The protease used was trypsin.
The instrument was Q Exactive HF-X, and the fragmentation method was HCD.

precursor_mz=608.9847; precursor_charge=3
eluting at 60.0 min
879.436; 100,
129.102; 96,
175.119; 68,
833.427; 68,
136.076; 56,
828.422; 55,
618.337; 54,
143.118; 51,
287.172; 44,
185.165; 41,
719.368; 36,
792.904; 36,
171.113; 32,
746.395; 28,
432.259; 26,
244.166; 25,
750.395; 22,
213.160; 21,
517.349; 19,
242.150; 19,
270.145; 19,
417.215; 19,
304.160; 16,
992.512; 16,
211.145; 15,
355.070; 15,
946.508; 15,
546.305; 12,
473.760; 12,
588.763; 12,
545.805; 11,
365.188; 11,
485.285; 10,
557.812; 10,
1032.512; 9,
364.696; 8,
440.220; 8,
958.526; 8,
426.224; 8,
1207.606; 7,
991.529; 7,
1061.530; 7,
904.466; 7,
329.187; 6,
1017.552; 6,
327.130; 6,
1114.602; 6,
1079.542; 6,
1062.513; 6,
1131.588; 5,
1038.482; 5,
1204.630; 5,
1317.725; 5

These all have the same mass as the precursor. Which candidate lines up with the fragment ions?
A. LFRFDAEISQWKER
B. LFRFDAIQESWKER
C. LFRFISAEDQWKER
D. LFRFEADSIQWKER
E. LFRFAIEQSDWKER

Answer A: LFRFDAEISQWKER. A count of matched b and y ions gives 15 for A, 7 for B, 7 for C, 12 for D and 5 for E.

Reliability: 0.99
Assigned peaks:
y(1): 175.12
y(2): 304.16
y(5)-H2O^2+: 364.70
y(5)-NH3^2+: 365.19
y(6)^2+: 417.22
y(3): 432.26
b(7)^2+: 440.22
y(7)^2+: 473.76
y(4): 618.34
y(5): 746.40
b(6): 750.40
y(6): 833.43
b(7): 879.44
y(7): 946.51
b(8): 992.51
b(9)-H2O: 1061.53
b(9)-NH3: 1062.51
b(9): 1079.54
b(10): 1207.61